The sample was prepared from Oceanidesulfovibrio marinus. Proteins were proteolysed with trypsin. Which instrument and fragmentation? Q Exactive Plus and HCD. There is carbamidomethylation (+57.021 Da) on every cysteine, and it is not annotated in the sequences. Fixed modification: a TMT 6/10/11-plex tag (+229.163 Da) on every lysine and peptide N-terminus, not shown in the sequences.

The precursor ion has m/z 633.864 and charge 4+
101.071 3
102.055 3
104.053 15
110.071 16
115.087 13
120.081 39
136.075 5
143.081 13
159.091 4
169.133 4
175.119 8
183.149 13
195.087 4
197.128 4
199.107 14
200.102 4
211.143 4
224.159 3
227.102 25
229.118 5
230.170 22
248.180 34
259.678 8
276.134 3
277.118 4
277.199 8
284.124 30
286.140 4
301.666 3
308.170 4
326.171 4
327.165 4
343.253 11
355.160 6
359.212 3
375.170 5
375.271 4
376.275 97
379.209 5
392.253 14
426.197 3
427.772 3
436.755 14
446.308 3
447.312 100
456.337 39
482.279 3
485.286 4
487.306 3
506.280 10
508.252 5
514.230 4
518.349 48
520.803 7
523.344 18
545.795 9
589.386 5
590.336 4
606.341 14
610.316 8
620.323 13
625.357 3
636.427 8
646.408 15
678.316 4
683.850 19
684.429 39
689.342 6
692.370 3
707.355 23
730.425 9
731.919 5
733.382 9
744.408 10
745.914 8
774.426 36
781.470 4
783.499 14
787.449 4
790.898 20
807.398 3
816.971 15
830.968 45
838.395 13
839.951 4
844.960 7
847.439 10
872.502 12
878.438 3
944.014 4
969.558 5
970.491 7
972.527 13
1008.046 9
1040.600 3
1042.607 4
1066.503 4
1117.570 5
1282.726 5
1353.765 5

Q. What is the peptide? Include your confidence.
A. LIPMVADALEAHGLPEGAAAK
Estimated confidence: 0.99
Close rivals: none

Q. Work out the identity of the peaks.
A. 376.275 (y_1 +K) | 447.312 (y_2 +A) | 224.159 (y_2++) | 518.349 (y_3 +A) | 259.678 (y_3++) | 589.386 (y_4 +A) | 646.408 (y_5 +G) | 872.502 (y_7 +PE) | 436.755 (y_7++) | 1042.607 (y_9 +GL) | 590.336 (y_10++ +H) | 839.951 (y_15++) | 343.253 (b_1 +L) | 456.337 (b_2 +I) | 684.429 (b_4 +PM) | 783.499 (b_5 +V) | 969.558 (b_7 +AD) | 1040.600 (b_8 +A) | 1282.726 (b_10 +LE) | 1353.765 (b_11 +A) | 745.914 (b_12++ +H) | 774.426 (b_13++ +G) | 830.968 (b_14++ +L) | 944.014 (b_16++ +PE) | 972.527 (b_17++ +G) | 1008.046 (b_18++ +A) | 115.087 (int. AA-CO) | 143.081 (int. AA) | 183.149 (int. IP-CO) | 195.087 (int. HG) | 199.107 (int. PE-CO) | 200.102 (int. GAA) | 211.143 (int. IP) | 227.102 (int. PE) | 284.124 (int. PEG) | 286.140 (int. VAD) | 308.170 (int. HGL) | 355.160 (int. PEGA) | 379.209 (int. AHGL) | 426.197 (int. PEGAA) | 514.230 (int. PMVAD) | 102.055 (imm(E)) | 104.053 (imm(M)) | 110.071 (imm(H)) | 230.170 (cleaved tag)

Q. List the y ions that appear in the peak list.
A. y1, y2, y3, y4, y5, y7, y9, y10 and y15.

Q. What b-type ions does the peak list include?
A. b1, b2, b4, b5, b7, b8, b10, b11, b12, b13, b14, b16, b17 and b18.

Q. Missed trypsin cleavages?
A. Missed sites: 0.

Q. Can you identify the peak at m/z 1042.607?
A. The signal at m/z 1042.607 is annotated y_9: the last 9 residues (GLPEGAAAK), charge 1+.